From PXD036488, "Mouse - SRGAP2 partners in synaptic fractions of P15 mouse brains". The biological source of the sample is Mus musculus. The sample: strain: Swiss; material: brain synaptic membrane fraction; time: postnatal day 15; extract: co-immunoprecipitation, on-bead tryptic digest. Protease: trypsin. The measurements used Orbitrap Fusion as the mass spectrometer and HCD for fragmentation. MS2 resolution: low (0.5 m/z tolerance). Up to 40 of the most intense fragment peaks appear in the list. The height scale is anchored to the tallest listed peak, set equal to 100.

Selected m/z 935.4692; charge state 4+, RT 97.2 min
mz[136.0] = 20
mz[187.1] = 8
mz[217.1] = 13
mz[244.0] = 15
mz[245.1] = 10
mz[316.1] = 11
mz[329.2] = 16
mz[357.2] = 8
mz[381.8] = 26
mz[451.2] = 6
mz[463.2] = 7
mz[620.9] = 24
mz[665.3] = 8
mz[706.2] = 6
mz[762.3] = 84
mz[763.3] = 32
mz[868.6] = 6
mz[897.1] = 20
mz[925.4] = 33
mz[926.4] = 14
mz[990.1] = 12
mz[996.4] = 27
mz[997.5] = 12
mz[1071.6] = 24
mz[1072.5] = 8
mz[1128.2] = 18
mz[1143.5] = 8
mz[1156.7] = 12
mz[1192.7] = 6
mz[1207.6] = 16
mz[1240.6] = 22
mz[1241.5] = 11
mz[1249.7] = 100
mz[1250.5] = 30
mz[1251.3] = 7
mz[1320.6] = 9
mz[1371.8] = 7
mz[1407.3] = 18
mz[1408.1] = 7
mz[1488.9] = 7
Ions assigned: 665.3 (y7); 762.3 (y8); 381.8 (y8++); 925.4 (y9); 996.4 (y10); 1143.5 (y11); 1240.6 (y12); 620.9 (y12++); 187.1 (b2); 244.0 (b3); 357.2 (b4); 706.2 (b7); 1249.7 (b25++); 1371.8 (b27++); 1407.3 (b28++); 1488.9 (b29++); 329.2 (a4); 1128.2 (b22++ or y33+++); 136.0 (imm Y); 763.3 (y8 13C); 926.4 (y9 13C); 997.5 (y10 13C); 1241.5 (y12 13C)
Call: GEGLYADPYGLLHEGRLSLAAAAGDPFAYPGAGGLYK isolated at M+1
Posterior probability: 0.40
Neutral mass: 3737.848 Da (M+1 peak)